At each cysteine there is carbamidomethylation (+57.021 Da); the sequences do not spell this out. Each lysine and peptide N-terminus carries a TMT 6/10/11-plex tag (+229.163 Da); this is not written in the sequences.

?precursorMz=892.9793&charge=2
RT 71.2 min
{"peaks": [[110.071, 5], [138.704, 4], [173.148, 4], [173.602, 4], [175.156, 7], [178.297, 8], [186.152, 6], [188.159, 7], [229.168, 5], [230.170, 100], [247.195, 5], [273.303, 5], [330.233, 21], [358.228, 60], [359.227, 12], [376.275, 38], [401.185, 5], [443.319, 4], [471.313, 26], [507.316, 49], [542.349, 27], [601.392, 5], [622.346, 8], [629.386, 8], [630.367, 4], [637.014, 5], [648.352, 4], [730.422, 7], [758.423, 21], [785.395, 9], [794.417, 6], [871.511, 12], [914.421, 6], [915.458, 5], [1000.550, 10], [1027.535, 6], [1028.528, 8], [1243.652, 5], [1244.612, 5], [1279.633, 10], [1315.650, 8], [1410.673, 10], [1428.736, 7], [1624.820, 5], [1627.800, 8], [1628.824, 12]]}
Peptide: QLASELEYDMK - 99%
Cleavages seen: 10 of 10
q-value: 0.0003
Neutral mass: 1783.944 Da
Residues whose order the peaks leave open: none
What each peak is: 230.170 (tag ion), 330.233 (a1), 358.228 (b1), 376.275 (y1), 443.319 (a2), 471.313 (b2), 507.316 (y2), 542.349 (b3), 622.346 (y3), 629.386 (b4), 758.423 (b5), 871.511 (b6), 1000.550 (b7), 1027.535 (y6)

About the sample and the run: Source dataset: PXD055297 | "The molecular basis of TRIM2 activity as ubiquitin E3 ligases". The study's record names Homo sapiens and Mus musculus. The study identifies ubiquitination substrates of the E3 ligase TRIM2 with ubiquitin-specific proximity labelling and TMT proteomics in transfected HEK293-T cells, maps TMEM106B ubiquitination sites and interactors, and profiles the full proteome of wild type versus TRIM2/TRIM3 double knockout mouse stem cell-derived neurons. Sample conditions: method: TMT isobaric labelling, high pH reversed-phase fractionation, nanoLC-MS/MS DDA; fraction: fraction 10. Protease: trypsin. Fragmentation by HCD.